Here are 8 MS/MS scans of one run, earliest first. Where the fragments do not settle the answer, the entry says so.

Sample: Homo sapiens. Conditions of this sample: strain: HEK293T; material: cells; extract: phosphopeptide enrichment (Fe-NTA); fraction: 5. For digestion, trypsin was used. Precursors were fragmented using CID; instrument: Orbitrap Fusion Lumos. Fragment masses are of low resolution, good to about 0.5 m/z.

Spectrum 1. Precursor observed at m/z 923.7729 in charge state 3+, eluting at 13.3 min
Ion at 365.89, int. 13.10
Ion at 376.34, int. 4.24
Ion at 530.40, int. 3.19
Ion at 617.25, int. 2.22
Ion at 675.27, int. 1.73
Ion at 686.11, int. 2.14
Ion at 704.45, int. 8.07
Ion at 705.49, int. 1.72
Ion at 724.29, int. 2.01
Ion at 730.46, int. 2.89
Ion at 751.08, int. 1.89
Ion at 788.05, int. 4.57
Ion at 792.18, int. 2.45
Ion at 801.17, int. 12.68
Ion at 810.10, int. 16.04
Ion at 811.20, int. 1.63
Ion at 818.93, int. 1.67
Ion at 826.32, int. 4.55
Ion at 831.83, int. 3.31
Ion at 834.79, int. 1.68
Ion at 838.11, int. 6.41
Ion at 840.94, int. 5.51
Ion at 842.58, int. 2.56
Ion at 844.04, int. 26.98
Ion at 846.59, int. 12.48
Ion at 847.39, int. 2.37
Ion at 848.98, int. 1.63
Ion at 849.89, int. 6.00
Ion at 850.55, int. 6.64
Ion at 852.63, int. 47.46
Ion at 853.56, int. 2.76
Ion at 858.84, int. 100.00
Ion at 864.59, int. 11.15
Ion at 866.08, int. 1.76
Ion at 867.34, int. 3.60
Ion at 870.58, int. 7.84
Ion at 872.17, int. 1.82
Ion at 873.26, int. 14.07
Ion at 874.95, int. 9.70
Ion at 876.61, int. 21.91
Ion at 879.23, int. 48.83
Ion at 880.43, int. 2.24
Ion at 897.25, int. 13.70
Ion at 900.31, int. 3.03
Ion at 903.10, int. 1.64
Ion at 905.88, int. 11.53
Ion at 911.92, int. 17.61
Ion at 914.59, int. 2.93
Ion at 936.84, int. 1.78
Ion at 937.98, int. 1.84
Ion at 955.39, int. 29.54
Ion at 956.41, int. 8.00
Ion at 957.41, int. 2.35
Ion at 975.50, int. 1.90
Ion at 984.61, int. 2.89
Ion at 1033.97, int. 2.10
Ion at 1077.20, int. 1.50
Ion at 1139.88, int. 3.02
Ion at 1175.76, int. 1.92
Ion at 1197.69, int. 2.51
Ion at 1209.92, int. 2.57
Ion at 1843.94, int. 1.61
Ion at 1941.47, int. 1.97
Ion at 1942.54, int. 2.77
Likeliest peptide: [TMT6plex]-SNVSSPAT[Phospho]PTASSSSS[Phospho]TTPTRK[TMT6plex]
Est. probability: 15%
Runners-up: [TMT6plex]-SNVSSPAT[Phospho]PTASSSSSTT[Phospho]PTRK[TMT6plex], probability 10%; [TMT6plex]-SNVSSPAT[Phospho]PTASSSS[Phospho]STTPTRK[TMT6plex], probability 10%; [TMT6plex]-SNVSSPATPT[Phospho]ASSSSS[Phospho]TTPTRK[TMT6plex], probability 10%
Too few site-determining ions to place the modification firmly.
Marked peaks, taking the likeliest candidate: 858.84 y14++, 955.39 b8-H3PO4, 810.10 y14-H3PO4++ or y13++, 365.89 y4++, 801.17 b6 or y13-H2O++, 704.45 b5, 956.41 b8-H3PO4 isotope, 870.58 b16-H3PO4++, 849.89 y14-H2O++, 376.34 y1, 530.40 b3, 900.31 y15-H3PO4++, 914.59 y6-H2O, 730.46 y4, 984.61 y17-H3PO4++, 1197.69 b21++, 617.25 b4, 1033.97 y17++, 724.29 y11++, 1175.76 y9-H3PO4, 705.49 b5 isotope

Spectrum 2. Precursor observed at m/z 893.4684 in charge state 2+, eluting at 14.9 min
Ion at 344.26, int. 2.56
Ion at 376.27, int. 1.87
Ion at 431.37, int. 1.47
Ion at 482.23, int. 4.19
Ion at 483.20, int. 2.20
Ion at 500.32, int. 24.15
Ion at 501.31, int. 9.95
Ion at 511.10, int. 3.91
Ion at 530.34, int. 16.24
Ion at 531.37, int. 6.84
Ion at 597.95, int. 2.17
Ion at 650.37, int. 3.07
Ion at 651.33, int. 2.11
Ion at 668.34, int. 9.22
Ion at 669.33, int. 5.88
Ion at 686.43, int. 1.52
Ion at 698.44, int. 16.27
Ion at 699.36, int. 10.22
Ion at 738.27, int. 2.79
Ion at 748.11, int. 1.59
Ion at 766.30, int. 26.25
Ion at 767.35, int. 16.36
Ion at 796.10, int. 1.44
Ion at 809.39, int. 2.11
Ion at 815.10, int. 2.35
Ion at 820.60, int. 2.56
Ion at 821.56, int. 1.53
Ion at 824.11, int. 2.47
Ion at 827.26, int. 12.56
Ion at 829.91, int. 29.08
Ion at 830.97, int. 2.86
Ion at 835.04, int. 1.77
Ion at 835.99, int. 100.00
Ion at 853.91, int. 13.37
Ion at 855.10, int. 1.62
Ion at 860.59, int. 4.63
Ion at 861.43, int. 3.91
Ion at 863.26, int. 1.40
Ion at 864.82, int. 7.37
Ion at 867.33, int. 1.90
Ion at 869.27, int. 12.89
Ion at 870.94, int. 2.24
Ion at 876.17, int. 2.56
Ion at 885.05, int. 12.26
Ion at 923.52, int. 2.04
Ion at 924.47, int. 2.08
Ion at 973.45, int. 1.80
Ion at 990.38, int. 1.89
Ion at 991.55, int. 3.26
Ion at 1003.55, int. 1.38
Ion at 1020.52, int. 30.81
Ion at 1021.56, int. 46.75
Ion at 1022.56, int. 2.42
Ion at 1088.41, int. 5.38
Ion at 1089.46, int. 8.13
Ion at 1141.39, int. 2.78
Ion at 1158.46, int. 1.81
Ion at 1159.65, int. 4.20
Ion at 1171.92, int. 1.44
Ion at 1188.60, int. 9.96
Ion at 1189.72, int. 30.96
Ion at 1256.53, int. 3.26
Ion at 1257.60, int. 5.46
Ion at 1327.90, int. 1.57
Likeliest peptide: [TMT6plex]-NSS[Phospho]PAPPQPAPGK[TMT6plex]
Est. probability: 95%
Runners-up: -
Calculated monoisotopic mass: 1784.9228 Da | Protein's organism: Homo sapiens
Marked peaks: 1020.52 y8, 766.30 b5, 500.32 b3-H3PO4, 767.35 b5 isotope, 698.44 y5, 530.34 y3, 1188.60 y10, 501.31 b3-H3PO4 isotope, 668.34 b5-H3PO4, 531.37 y3 isotope, 1257.60 y11-H3PO4, 1088.41 b8, 1256.53 b10, 738.27 a5, 344.26 b1, 809.39 y6-NH3, 923.52 y7, 990.38 b8-H3PO4, 376.27 y1

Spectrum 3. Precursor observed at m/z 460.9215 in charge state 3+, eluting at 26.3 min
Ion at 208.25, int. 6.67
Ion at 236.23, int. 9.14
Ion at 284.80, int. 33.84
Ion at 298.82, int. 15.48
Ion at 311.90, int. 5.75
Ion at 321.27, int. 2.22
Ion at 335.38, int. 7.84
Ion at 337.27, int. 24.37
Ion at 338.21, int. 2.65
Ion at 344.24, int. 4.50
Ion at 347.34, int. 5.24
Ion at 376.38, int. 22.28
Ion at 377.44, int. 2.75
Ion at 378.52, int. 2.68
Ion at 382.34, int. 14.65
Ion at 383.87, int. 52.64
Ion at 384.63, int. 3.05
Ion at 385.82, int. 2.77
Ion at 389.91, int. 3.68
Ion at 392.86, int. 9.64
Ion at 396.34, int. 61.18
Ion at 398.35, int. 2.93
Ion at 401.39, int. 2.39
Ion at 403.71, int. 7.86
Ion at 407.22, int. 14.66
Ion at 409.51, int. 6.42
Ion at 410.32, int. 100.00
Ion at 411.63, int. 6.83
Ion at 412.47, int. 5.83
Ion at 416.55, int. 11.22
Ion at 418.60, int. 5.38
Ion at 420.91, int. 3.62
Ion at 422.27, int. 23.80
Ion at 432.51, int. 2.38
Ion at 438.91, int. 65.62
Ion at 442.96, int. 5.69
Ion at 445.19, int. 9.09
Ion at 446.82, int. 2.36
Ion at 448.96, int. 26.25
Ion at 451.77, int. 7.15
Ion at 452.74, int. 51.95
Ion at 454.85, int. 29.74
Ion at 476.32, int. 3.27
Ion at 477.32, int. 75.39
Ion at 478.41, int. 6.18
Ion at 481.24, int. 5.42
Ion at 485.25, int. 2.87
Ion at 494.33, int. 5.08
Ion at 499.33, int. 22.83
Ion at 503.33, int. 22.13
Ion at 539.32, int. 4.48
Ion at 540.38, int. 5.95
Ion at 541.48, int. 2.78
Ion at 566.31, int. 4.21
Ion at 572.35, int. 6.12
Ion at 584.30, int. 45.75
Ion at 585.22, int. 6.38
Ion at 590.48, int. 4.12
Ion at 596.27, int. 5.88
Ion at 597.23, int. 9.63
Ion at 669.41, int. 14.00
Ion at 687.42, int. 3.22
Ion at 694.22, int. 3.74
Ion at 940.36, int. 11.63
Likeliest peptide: [TMT6plex]-EGT[Phospho]PPLTK[TMT6plex]
Est. probability: 99%
Runners-up: -
Calculated monoisotopic mass: 1379.7467 Da | Protein's organism: Homo sapiens
Marked peaks: 477.32 y2, 396.34 b5++, 383.87 y5-H2O++, 452.74 b6++, 499.33 b3-H3PO4, 376.38 y1, 298.82 b4-H3PO4++, 392.86 y5++, 597.23 b3, 478.41 y2 isotope, 596.27 b4-H3PO4, 347.34 b5-H3PO4++, 344.24 y4++, 590.48 y3, 694.22 b4, 687.42 y4, 398.35 b2-H2O, 377.44 y1 isotope

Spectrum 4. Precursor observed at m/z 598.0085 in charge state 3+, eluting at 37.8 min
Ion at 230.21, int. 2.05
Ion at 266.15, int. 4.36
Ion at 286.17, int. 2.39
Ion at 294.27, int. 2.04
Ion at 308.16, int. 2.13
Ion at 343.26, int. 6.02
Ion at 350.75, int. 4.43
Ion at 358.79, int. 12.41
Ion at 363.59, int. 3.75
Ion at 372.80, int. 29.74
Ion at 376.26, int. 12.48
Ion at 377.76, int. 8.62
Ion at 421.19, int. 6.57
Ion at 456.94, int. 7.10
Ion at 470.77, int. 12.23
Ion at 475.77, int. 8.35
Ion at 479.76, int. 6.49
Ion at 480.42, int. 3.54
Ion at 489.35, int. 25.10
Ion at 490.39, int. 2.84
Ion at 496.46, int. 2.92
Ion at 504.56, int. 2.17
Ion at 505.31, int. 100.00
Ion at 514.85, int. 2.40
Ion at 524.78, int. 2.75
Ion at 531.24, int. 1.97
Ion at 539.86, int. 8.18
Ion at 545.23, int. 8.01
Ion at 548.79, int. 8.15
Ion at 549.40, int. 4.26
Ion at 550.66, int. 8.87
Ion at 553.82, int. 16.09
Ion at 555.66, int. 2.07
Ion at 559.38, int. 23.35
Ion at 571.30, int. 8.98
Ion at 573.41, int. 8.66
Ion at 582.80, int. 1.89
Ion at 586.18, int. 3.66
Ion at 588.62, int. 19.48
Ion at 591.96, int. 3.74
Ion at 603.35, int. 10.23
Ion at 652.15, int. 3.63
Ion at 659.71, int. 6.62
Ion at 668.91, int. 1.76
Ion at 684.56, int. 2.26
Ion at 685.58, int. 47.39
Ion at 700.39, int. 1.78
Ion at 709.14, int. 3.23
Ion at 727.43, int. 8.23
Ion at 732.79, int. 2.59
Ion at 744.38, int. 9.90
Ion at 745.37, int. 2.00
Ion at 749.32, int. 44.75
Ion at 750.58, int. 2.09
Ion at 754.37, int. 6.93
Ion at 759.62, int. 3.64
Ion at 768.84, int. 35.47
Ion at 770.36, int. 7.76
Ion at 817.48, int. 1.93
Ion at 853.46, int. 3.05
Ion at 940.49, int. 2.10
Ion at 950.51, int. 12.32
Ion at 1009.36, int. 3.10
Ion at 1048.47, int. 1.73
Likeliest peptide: [TMT6plex]-RQTEPVS[Phospho]PVLK[TMT6plex]
Est. probability: 99%
Runners-up: -
Calculated monoisotopic mass: 1791.0061 Da | Protein's organism: Homo sapiens
Marked peaks: 505.31 b7-H3PO4++, 685.58 y4, 372.80 b4++, 489.35 y2, 553.82 b8-H3PO4++, 376.26 y1, 470.77 b6++, 744.38 b4, 571.30 y3-NH3, 377.76 y5-H3PO4++, 475.77 y7-H3PO4++, 727.43 b4-NH3, 545.23 b7-H2O++, 421.19 b5++, 343.26 y4++, 490.39 y2 isotope, 524.78 y7++, 308.16 b3++, 940.49 b6, 745.37 b4 isotope

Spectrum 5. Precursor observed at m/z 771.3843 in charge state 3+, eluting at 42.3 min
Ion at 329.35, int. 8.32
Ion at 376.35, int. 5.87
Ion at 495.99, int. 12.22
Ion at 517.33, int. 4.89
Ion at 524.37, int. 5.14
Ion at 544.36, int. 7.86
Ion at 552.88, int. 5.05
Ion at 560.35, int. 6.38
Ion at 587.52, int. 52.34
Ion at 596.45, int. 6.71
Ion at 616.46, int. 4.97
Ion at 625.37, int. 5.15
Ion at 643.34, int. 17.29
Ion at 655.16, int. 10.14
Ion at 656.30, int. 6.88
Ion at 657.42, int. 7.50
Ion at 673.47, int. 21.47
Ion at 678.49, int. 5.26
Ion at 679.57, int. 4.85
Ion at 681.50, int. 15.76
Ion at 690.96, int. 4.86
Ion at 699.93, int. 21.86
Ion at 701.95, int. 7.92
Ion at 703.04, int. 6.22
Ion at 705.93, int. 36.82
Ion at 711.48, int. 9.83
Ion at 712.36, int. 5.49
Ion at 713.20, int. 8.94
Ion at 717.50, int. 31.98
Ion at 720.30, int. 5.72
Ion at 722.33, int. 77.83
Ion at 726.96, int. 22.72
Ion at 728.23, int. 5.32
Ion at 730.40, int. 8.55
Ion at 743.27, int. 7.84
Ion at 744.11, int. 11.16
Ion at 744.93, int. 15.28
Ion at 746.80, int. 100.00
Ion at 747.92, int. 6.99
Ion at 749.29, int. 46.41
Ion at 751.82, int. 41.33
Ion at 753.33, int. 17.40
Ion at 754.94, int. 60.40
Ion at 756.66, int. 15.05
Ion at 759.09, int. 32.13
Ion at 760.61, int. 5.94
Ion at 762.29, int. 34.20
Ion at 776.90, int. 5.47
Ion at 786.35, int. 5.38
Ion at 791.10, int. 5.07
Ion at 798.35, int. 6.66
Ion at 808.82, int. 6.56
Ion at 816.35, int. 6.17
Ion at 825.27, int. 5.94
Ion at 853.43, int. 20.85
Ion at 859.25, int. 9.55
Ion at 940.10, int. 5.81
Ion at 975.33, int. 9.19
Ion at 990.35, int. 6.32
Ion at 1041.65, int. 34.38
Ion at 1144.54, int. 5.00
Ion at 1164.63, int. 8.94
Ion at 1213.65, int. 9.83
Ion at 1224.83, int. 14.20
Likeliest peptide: [TMT6plex]-GEQVPLHGGS[Phospho]PQVTVTGPSR
Est. probability: 90%
Runners-up: -
Calculated monoisotopic mass: 2311.1525 Da | Protein's organism: Homo sapiens
Marked peaks: 722.33 b5-H2O, 587.52 b10-H3PO4++, 749.29 b12++ or b13-H3PO4++, 1041.65 y10, 717.50 y7, 699.93 b12-H3PO4++, 853.43 b6, 643.34 b4, 681.50 y14-H3PO4++, 495.99 b7++, 730.40 y14++, 544.36 b3, 816.35 y8, 786.35 y16-H3PO4++, 625.37 b4-H2O, 524.37 b8++, 552.88 b9++, 616.46 y6, 517.33 y5

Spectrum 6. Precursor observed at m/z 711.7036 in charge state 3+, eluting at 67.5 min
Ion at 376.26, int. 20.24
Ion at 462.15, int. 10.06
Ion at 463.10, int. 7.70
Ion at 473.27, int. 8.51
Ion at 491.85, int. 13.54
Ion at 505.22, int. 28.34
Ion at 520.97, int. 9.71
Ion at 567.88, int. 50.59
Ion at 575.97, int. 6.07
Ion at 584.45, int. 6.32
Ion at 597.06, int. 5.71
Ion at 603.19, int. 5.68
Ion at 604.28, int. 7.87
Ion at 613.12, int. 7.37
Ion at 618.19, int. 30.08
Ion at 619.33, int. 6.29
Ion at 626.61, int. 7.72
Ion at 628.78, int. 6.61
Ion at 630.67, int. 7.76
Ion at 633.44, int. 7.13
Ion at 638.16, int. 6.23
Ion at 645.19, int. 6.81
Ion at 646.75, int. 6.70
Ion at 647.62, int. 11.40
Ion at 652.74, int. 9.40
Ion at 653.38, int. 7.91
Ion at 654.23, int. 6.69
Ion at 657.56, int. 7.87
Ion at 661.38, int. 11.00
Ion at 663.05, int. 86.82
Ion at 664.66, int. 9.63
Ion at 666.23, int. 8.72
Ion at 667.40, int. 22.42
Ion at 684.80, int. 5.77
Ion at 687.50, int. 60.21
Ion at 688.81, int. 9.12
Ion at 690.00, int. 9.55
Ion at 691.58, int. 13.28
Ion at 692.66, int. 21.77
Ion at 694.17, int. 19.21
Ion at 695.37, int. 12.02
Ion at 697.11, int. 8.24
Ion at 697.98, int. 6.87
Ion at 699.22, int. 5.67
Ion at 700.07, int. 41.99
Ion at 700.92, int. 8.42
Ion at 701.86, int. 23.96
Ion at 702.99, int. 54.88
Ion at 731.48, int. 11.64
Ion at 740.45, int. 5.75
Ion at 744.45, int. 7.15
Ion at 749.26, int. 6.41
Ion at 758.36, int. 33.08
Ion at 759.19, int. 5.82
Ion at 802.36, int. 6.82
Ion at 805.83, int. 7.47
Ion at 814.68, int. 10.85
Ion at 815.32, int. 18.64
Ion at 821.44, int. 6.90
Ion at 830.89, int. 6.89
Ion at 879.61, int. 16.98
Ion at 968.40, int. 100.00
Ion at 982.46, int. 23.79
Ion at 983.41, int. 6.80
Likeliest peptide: [TMT6plex]-RESAT[Phospho]ADAGYAILEK[TMT6plex]
Est. probability: 40%
Runners-up: [TMT6plex]-RESATADAGY[Phospho]AILEK[TMT6plex], probability 30%; [TMT6plex]-RES[Phospho]ATADAGYAILEK[TMT6plex], probability 25%
Too few site-determining ions to place the modification firmly.
Protein's organism: Homo sapiens
Marked peaks, taking the likeliest candidate: 758.36 b12++, 618.19 y3, 505.22 y2, 701.86 b11++, 376.26 y1, 815.32 b13++, 879.61 b14++, 731.48 y4, 520.97 b7++, 652.74 b11-H3PO4++, 666.23 b10++, 802.36 y5, 619.33 y3 isotope

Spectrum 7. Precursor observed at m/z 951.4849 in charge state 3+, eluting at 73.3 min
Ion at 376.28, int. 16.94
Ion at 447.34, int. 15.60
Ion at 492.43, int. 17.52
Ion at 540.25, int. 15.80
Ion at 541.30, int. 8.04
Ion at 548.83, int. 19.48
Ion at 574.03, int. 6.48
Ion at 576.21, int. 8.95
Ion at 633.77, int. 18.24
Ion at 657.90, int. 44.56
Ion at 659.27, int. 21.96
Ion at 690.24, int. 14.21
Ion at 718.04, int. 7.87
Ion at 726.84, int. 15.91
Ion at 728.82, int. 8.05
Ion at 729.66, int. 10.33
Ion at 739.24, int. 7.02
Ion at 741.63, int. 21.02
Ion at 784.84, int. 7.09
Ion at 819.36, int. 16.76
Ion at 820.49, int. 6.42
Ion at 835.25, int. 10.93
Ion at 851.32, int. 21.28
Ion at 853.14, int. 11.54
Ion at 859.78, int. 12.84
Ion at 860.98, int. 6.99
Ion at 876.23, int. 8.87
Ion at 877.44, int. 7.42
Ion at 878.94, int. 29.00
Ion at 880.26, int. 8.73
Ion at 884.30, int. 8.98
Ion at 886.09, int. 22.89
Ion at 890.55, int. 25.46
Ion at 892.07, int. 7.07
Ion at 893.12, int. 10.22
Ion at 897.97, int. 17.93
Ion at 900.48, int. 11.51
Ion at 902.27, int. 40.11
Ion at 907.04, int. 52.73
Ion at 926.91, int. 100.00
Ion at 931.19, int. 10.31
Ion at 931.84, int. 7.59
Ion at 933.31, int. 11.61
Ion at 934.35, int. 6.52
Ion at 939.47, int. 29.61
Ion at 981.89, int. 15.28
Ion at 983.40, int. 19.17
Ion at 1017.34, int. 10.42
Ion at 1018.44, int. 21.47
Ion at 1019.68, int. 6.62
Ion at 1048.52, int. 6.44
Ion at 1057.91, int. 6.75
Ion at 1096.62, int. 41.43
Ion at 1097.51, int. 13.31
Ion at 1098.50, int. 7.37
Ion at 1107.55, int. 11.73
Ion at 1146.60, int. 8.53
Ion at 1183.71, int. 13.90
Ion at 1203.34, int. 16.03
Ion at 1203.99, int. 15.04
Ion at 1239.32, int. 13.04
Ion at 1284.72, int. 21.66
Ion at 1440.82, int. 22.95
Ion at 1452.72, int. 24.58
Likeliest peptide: [TMT6plex]-LGSTAPQVLSTSS[Phospho]PAQQAENEAK[TMT6plex]
Est. probability: 80%
Runners-up: [TMT6plex]-LGSTAPQVLSTS[Phospho]SPAQQAENEAK[TMT6plex], probability 15%
Too few site-determining ions to place the modification firmly.
Protein's organism: Homo sapiens
Marked peaks, taking the likeliest candidate: 926.91 y15-NH3++ or y15-H2O++, 657.90 y10++, 1096.62 b9, 878.94 y14++, 890.55 y6, 1440.82 b13-H3PO4, 659.27 b5, 1284.72 b11, 1018.44 y7, 741.63 y11++, 983.40 b8, 633.77 b11-H2O++, 376.28 y1, 819.36 y5, 447.34 y2, 981.89 b17++, 1203.99 b21++, 690.24 y4, 1183.71 b10 or y20++, 1239.32 b22++, 933.31 b17-H3PO4++, 835.25 y13++, 1017.34 b18++, 884.30 b7, 576.21 y3, 1146.60 y8, 784.84 y12++, 574.03 y8++, 1048.52 y18-H3PO4++, 820.49 y5 isotope

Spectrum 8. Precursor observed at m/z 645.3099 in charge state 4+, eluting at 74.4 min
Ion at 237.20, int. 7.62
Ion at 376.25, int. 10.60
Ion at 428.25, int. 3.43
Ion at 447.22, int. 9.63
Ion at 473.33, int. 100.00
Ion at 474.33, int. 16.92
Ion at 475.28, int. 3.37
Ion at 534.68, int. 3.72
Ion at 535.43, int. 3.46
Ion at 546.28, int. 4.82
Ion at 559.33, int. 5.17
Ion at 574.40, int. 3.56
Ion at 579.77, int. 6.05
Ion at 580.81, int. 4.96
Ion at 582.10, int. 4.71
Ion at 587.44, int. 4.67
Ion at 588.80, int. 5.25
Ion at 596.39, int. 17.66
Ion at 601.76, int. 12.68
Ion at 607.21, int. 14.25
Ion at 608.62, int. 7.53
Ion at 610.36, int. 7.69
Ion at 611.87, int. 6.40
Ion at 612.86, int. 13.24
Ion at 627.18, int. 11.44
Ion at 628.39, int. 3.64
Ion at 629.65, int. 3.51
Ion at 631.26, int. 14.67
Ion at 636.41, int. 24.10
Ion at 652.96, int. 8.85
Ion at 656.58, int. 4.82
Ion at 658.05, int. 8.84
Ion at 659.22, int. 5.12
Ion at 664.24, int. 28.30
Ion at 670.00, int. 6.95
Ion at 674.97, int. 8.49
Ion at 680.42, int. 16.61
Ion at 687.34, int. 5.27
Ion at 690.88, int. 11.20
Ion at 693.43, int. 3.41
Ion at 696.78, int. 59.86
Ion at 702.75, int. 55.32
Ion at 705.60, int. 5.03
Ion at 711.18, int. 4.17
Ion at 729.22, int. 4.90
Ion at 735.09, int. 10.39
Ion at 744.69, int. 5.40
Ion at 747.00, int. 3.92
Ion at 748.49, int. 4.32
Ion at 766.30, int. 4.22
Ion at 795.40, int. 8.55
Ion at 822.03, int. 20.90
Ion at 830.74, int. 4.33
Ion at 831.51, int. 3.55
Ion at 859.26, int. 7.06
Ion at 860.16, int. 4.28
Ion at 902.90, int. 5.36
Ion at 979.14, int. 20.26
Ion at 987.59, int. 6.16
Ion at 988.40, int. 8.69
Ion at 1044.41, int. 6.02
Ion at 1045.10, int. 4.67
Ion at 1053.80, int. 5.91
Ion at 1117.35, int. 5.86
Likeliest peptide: [TMT6plex]-EELM[Oxidation]S[Phospho]SDLEETAGSTSIPK[TMT6plex]
Est. probability: 55%
Runners-up: [TMT6plex]-EELM[Oxidation]SS[Phospho]DLEETAGSTSIPK[TMT6plex], probability 35%
Too few site-determining ions to place the modification firmly.
Protein's organism: Homo sapiens
Marked peaks, taking the likeliest candidate: 473.33 y2, 822.03 b12-H2O++, 474.33 y2 isotope, 680.42 b9++, 631.26 b9-H3PO4++, 376.25 y1, 795.40 b11++, 674.97 y11++, 610.36 y10++, 1117.35 b7, 902.90 b14++, 748.49 b4